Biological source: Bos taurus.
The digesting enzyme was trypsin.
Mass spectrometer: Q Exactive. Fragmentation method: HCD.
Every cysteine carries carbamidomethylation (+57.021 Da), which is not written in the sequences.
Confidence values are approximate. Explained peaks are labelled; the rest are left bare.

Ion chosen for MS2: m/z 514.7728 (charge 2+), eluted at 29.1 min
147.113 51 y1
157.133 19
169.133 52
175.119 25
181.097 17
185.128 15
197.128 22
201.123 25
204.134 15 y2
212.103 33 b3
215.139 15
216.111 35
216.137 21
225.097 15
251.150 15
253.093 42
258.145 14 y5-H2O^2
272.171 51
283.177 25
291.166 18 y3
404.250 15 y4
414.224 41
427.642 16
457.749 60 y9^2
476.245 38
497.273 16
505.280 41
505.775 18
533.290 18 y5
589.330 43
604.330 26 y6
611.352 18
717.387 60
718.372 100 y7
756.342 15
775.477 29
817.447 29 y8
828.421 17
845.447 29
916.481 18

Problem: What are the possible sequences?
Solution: GGPVNAELSGK
Estimated probability: 99%
Probable second peptide in the scan: LAQQLTAER/2 at m/z 515.29, with 175.119 is y1; 185.128 is b2; 476.245 is y4; 589.330 is y5; 717.387 is y6; 845.447 is y7; 916.481 is y8